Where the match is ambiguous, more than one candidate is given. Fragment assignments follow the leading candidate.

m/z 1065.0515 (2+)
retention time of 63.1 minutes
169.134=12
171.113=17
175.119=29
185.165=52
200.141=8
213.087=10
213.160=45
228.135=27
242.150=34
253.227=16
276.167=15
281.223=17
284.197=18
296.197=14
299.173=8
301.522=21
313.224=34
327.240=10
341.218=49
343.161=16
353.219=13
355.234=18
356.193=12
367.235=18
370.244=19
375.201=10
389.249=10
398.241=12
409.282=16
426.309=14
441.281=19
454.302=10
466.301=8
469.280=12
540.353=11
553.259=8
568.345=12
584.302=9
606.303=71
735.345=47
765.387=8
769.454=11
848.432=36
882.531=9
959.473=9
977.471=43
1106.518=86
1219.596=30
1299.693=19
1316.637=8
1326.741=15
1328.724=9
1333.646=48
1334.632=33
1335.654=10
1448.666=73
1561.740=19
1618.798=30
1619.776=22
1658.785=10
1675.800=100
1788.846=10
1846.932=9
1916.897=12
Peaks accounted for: y1 +R at 175.12; y2 +T at 276.17; y3 +I at 389.25; y5 +GC(cam) at 606.30; y6 +E at 735.35; y7 +I at 848.43; y8 +E at 977.47; y9 +E at 1106.52; y10 +I at 1219.60; y11 +N at 1333.65; y12 +D at 1448.67; y13 +I at 1561.74; y15 +GG at 1675.80; b2 +IV at 213.16; b3 +A at 284.20; b4 +G at 341.22; b5 +L at 454.30; b7 +GG at 568.35; y15-NH3 at 1658.79; a2 at 185.17; a4 at 313.22; a5 at 426.31; a7 at 540.35; int VA at 171.11; int NI-CO at 200.14; int NI at 228.14; int AGL at 242.15; int AGLG at 299.17; int IDN at 343.16
Peptide matches:
1. IVAGLGGIDNIEEIEGC(cam)ITR	99%
Molecular formula: C90H153N25O32S; Intensity explained: 66%; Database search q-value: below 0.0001; Neutral mass: 2128.088 Da; Order taken from the database: I1-V2, G16-C17

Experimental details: The sample under study is from Streptomyces peucetius subsp. caesius. The proteins were cleaved with trypsin. These are HCD spectra acquired on Q Exactive HF.